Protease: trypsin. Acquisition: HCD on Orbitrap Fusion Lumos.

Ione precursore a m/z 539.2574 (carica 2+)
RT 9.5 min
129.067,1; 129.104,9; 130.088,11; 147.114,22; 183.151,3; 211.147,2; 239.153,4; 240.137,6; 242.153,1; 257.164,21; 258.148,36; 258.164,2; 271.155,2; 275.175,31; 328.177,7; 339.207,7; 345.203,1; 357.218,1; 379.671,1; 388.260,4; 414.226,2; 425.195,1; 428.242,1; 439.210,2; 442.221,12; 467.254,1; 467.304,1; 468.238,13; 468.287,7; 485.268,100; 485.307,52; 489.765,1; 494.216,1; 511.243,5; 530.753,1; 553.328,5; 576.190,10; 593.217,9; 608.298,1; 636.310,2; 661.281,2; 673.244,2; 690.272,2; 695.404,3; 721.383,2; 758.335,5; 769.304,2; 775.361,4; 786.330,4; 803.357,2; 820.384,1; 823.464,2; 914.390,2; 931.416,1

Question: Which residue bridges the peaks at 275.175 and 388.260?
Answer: The observed gap, 113.085, agrees with the residue mass of leucine or isoleucine (L/I), 113.084.

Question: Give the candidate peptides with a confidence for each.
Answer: {"GNRNC(+47.98)PIQK": 0.90}

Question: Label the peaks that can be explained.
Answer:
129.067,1 n/a; 129.104,9 y1-H2O; 130.088,11 y1-NH3; 147.114,22 y1; 183.151,3 int PI-CO; 211.147,2 int PI; 239.153,4 n/a; 240.137,6 n/a; 242.153,1 int IQ; 257.164,21 y2-H2O; 258.148,36 y2-NH3; 258.164,2 n/a; 271.155,2 int NR; 275.175,31 y2; 328.177,7 b3; 339.207,7 int PIQ; 345.203,1 n/a; 357.218,1 n/a; 379.671,1 n/a; 388.260,4 y3; 414.226,2 a4; 425.195,1 b4-NH3; 428.242,1 n/a; 439.210,2 n/a; 442.221,12 b4; 467.254,1 n/a; 467.304,1 y4-H2O; 468.238,13 n/a; 468.287,7 y4-NH3; 485.268,100 n/a; 485.307,52 n/a; 489.765,1 n/a; 494.216,1 n/a; 511.243,5 n/a; 530.753,1 prec-NH3^2+; 553.328,5 n/a; 576.190,10 b5-NH3; 593.217,9 b5; 608.298,1 n/a; 636.310,2 y5; 661.281,2 n/a; 673.244,2 b6-NH3; 690.272,2 b6; 695.404,3 n/a; 721.383,2 n/a; 758.335,5 n/a; 769.304,2 n/a; 775.361,4 a7; 786.330,4 b7-NH3; 803.357,2 b7; 820.384,1 n/a; 823.464,2 n/a; 914.390,2 b8-NH3; 931.416,1 b8

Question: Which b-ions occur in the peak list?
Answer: b3, b4, b5, b6, b7 and b8.

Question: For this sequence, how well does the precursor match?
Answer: Calculated m/z 539.2589 implies an error of -2.8 ppm.